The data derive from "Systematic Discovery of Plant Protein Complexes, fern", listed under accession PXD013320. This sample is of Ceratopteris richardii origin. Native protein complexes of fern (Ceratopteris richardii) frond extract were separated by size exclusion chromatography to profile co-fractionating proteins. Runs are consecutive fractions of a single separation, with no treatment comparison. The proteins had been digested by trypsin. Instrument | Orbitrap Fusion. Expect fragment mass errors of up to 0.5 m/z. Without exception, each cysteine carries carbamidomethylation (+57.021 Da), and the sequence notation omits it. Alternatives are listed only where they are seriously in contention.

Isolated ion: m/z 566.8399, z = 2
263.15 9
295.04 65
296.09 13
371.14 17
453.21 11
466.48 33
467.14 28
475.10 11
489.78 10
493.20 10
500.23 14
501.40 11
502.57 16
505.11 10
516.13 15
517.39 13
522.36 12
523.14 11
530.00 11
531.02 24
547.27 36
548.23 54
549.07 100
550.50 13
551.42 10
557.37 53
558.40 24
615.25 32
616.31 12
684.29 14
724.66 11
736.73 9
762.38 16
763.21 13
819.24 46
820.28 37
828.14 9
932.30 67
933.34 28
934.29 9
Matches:
1) VTLGFVDLLR: high, 99%
Modified residues: none
Molecular formula: C53H89N13O14
Precursor error: +0.0 ppm
Intensity explained: 37%
Bonds covered: 6 of 9
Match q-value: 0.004
Order not shown by the fragments: D7-R10
Interpreted peaks:
y8	932.30
precursor-H2O++	557.37
y7	819.24
y8++	466.48
y5	615.25
y8 isotope	933.34
b4	371.14
y6	762.38
y4	516.13
b5-H2O	500.23
y9++	517.39
y5 isotope	616.31